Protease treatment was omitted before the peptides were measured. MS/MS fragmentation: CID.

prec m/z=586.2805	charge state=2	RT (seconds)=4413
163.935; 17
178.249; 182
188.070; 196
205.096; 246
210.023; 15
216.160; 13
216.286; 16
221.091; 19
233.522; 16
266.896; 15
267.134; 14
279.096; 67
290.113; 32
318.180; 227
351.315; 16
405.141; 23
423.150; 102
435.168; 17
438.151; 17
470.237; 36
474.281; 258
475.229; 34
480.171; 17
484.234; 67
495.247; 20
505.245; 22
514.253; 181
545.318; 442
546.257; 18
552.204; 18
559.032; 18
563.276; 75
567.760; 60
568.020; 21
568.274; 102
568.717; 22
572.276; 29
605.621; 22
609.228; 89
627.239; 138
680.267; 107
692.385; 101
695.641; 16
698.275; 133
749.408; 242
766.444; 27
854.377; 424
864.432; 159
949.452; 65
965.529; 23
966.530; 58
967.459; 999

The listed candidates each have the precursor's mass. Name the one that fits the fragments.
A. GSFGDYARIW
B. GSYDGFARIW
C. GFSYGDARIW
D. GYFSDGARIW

It's B: GSYDGFARIW.

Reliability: 99%
Marked peaks:
mz,ion
967.459,b9
545.318,y4
854.377,b8
474.281,y3
205.096,y1
749.408,y6
318.180,y2
514.253,y8^2
864.432,y7
627.239,b6
698.275,b7
680.267,b7-H2O
423.150,b4
692.385,y5
609.228,b6-H2O
279.096,internal-YD
484.234,b9^2
949.452,b9-H2O
475.229,b9-H2O^2
290.113,b3-H2O
405.141,b4-H2O
505.245,y8-H2O^2
480.171,b5